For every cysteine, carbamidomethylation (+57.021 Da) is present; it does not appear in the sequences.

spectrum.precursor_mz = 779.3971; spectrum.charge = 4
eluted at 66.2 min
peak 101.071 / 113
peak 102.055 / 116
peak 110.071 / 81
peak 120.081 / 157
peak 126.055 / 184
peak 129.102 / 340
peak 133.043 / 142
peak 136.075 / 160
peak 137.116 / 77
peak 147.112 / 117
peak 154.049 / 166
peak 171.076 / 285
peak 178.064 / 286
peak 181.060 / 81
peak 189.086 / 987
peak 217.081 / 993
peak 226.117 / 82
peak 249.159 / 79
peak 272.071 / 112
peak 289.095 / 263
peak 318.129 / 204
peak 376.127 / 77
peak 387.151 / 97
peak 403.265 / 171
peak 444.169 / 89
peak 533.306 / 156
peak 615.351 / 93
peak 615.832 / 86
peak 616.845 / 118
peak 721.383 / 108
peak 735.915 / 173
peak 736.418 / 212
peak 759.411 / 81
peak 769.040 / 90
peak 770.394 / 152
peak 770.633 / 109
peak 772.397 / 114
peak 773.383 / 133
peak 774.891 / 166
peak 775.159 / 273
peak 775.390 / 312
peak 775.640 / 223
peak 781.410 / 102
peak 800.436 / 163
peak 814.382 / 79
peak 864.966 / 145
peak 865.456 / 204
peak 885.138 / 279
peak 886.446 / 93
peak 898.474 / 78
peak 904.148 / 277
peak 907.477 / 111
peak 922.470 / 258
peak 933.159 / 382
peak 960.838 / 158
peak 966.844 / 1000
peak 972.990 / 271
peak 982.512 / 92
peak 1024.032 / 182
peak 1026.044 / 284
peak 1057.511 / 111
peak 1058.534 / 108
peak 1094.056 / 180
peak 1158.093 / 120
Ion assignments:
101.071 immonium Q
102.055 immonium E
129.102 y1-H2O
147.112 y1
189.086 a2
217.081 b2
226.117 int. PQ
318.129 b3
387.151 b4-H2O
403.265 y3
444.169 b5-H2O
735.915 y12++
736.418 y12++ M+1
772.397 y19+++
774.891 prec-H2O++++
800.436 y13++
864.966 y14++
885.138 y22+++
904.148 y23+++
922.470 y15++
933.159 y24+++
966.844 y25+++
972.990 y16++
1057.511 b10
1094.056 y18++
1158.093 y19++
Peptide: SETSGPQIKELTDEEAERLQLEIDQKK (high, 99%)
Mods: none
Formula: C131H220N36O51
Theoretical neutral mass: 3113.5728 Da
Precursor error: -4.3 ppm
Intensity explained: 56%
From protein: Nuclear migration protein nudC (NUDC, Q9Y266)
Species: Homo sapiens
Order taken from the database: S1-E2, P6-I8, A16-D24, Q25-K26

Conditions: Biological source: Homo sapiens. The sample: extract: whole proteome; method: triplex SILAC (light/medium/heavy), basic reversed-phase fractionation, Q Exactive; silac mix: light lenalidomide 1 uM, medium lenalidomide 10 uM, heavy DMSO; fraction: 16. The proteins underwent trypsin digestion. Fragmentation type: HCD.